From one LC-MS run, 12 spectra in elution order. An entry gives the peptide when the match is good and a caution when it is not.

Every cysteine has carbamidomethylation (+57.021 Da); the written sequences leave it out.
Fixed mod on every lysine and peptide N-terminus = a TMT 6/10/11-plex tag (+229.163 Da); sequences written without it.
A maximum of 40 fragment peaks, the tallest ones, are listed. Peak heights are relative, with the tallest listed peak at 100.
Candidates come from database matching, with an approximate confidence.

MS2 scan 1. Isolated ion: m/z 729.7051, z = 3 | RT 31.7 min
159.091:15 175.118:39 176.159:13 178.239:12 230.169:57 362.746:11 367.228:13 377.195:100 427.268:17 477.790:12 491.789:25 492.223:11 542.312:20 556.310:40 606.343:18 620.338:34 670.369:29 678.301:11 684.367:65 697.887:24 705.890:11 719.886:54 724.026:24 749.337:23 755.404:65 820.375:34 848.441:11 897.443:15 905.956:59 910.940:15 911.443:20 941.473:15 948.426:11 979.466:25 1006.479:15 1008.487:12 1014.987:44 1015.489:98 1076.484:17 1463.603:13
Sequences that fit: unassigned

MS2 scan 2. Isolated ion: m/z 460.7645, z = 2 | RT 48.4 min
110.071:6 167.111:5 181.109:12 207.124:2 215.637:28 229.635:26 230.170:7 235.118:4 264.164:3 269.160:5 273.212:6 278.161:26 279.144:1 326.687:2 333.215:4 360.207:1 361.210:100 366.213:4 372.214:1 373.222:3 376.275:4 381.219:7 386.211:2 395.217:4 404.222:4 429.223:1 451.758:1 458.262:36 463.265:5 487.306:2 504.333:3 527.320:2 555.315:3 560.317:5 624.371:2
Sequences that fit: no peptide assigned

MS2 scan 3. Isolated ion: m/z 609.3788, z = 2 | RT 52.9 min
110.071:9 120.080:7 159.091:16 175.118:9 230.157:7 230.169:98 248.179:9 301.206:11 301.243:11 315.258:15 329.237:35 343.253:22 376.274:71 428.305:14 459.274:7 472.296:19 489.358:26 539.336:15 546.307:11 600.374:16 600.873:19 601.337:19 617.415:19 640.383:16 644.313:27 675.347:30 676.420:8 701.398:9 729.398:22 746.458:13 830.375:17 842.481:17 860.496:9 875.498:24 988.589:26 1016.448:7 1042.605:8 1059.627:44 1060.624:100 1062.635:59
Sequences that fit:
* LEEAGIK (very low)
* IEEAGLK (very low)
Interpreted peaks for the first candidate:
110.071 9 n/a
120.080 7 n/a
159.091 16 n/a
175.118 9 n/a
230.157 7 n/a
230.169 98 cleaved tag
248.179 9 n/a
301.206 11 n/a
301.243 11 n/a
315.258 15 a1
329.237 35 n/a
343.253 22 b1
376.274 71 y1
428.305 14 n/a
459.274 7 n/a
472.296 19 b2
489.358 26 y2
539.336 15 n/a
546.307 11 n/a
600.374 16 parent-H2O 2+
600.873 19 parent-H2O 2+ iso1
601.337 19 b3
617.415 19 y4
640.383 16 n/a
644.313 27 n/a
675.347 30 n/a
676.420 8 n/a
701.398 9 a5
729.398 22 b5
746.458 13 y5
830.375 17 n/a
842.481 17 b6
860.496 9 n/a
875.498 24 y6
988.589 26 n/a
1016.448 7 n/a
1042.605 8 n/a
1059.627 44 n/a
1060.624 100 n/a
1062.635 59 n/a

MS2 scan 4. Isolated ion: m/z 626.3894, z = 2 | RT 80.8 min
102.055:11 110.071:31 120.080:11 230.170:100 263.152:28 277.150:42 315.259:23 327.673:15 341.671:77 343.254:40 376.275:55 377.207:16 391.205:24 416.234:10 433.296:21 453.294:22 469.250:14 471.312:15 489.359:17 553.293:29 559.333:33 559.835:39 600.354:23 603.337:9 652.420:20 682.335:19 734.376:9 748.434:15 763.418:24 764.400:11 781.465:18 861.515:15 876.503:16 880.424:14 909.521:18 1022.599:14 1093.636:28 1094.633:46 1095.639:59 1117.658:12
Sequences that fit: unidentified

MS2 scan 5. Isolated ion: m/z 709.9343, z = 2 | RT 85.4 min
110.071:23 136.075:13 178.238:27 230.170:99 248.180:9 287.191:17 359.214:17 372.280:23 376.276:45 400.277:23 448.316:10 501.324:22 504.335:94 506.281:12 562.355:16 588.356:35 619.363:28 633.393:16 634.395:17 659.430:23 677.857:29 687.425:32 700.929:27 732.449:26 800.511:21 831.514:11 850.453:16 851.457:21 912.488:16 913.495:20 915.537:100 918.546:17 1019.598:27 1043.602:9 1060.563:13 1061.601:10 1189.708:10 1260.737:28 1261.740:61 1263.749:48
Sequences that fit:
* LSTVIGDQK (very low)
* LSTVGIDQK (very low)
Interpreted peaks for the first candidate:
110.071 23 n/a
136.075 13 n/a
178.238 27 n/a
230.170 99 cleaved tag
248.180 9 n/a
287.191 17 n/a
359.214 17 n/a
372.280 23 n/a
376.276 45 y1
400.277 23 n/a
448.316 10 n/a
501.324 22 n/a
504.335 94 y2
506.281 12 n/a
562.355 16 n/a
588.356 35 n/a
619.363 28 y3
633.393 16 n/a
634.395 17 n/a
659.430 23 n/a
677.857 29 n/a
687.425 32 n/a
700.929 27 parent-H2O 2+
732.449 26 n/a
800.511 21 b6
831.514 11 n/a
850.453 16 n/a
851.457 21 n/a
912.488 16 n/a
913.495 20 n/a
915.537 100 b7
918.546 17 n/a
1019.598 27 n/a
1043.602 9 b8
1060.563 13 n/a
1061.601 10 n/a
1189.708 10 n/a
1260.737 28 n/a
1261.740 61 n/a
1263.749 48 n/a

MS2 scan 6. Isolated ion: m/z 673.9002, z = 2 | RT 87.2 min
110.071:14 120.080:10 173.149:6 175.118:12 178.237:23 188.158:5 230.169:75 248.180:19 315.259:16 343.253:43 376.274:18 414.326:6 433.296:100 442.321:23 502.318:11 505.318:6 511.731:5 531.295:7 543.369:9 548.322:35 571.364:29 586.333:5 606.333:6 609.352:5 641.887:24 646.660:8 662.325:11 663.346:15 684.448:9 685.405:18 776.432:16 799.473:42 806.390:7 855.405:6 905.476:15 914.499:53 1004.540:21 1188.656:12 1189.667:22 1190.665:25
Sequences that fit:
* IYHRDGK (low)
Interpreted peaks:
110.071 14 immonium H
120.080 10 n/a
173.149 6 n/a
175.118 12 n/a
178.237 23 n/a
188.158 5 n/a
230.169 75 cleaved tag
248.180 19 n/a
315.259 16 a1
343.253 43 b1
376.274 18 y1
414.326 6 n/a
433.296 100 y2
442.321 23 n/a
502.318 11 n/a
505.318 6 n/a
511.731 5 n/a
531.295 7 y3-NH3
543.369 9 n/a
548.322 35 y3
571.364 29 n/a
586.333 5 n/a
606.333 6 n/a
609.352 5 n/a
641.887 24 n/a
646.660 8 n/a
662.325 11 n/a
663.346 15 n/a
684.448 9 n/a
685.405 18 n/a
776.432 16 n/a
799.473 42 b4
806.390 7 n/a
855.405 6 n/a
905.476 15 n/a
914.499 53 b5
1004.540 21 y6
1188.656 12 n/a
1189.667 22 n/a
1190.665 25 n/a

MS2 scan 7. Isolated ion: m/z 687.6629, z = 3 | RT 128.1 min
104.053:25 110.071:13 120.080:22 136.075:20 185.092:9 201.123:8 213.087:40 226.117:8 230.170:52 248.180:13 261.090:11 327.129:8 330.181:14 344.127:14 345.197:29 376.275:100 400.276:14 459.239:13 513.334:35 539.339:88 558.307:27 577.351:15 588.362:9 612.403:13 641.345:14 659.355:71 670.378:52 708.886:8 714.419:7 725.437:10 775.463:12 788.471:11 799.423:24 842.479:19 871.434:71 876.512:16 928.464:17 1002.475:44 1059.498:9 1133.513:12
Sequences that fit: no peptide assigned

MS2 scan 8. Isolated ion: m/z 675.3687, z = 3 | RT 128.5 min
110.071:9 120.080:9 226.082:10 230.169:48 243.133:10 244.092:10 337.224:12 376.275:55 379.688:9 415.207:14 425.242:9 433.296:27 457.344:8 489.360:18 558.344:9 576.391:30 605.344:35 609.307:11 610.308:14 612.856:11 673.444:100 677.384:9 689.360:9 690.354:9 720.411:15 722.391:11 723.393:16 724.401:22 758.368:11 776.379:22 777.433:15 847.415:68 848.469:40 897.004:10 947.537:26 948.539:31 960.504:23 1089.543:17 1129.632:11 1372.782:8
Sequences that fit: unidentified

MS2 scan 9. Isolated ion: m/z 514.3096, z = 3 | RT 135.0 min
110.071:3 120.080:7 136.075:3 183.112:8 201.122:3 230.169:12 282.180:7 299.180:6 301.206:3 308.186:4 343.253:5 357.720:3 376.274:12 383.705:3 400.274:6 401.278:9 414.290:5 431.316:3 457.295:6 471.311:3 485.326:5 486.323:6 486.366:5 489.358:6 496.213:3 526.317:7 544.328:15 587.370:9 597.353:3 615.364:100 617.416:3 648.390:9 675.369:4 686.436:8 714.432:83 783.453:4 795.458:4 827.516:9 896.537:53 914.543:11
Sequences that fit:
* ALAYFEQLK (high)
Error: +0.2 ppm
Cleavages seen: 8 of 8
Stretches of unproven order: none
Interpreted peaks:
110.071 3 n/a
120.080 7 immonium F
136.075 3 immonium Y
183.112 8 n/a
201.122 3 n/a
230.169 12 cleaved tag
282.180 7 n/a
299.180 6 n/a
301.206 3 b1
308.186 4 n/a
343.253 5 n/a
357.720 3 n/a
376.274 12 y1
383.705 3 n/a
400.274 6 n/a
401.278 9 n/a
414.290 5 b2
431.316 3 n/a
457.295 6 n/a
471.311 3 n/a
485.326 5 b3
486.323 6 n/a
486.366 5 n/a
489.358 6 y2
496.213 3 n/a
526.317 7 n/a
544.328 15 n/a
587.370 9 n/a
597.353 3 n/a
615.364 100 n/a
617.416 3 y3
648.390 9 b4
675.369 4 n/a
686.436 8 n/a
714.432 83 n/a
783.453 4 n/a
795.458 4 b5
827.516 9 n/a
896.537 53 n/a
914.543 11 n/a

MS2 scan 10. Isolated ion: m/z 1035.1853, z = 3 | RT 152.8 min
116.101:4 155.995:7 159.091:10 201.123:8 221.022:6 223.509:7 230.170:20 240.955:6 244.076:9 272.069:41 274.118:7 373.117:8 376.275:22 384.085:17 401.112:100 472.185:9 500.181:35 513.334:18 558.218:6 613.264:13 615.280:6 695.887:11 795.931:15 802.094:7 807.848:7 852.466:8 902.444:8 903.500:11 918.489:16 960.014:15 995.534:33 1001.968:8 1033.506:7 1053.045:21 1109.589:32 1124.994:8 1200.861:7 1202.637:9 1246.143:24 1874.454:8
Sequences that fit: no peptide assigned

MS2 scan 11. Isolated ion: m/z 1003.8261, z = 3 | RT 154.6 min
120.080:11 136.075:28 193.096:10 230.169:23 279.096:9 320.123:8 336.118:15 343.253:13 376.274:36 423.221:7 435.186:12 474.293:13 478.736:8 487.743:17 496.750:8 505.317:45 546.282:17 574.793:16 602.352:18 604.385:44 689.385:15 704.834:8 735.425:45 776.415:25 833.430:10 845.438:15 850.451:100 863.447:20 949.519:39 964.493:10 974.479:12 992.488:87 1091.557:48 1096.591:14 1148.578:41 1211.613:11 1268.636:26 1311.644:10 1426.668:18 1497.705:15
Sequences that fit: unknown

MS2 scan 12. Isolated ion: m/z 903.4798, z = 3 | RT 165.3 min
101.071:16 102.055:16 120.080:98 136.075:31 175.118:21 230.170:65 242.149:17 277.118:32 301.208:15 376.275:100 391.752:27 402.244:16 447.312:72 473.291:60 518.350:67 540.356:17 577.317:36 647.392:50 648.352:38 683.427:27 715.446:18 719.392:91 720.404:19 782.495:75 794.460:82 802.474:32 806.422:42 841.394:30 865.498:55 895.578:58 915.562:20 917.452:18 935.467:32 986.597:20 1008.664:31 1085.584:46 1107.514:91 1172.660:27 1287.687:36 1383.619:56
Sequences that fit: not identified

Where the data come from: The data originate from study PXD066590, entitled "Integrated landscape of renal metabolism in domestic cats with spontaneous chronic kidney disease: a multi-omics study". Derived from Felis catus. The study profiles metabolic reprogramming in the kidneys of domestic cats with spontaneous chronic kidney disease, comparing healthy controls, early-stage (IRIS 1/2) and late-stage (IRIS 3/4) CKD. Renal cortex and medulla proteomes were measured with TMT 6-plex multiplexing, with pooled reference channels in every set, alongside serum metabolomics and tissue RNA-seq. Sample conditions: material: kidney cortex. Digestion protease: trypsin. Mass spectrometer used: Orbitrap Fusion Lumos.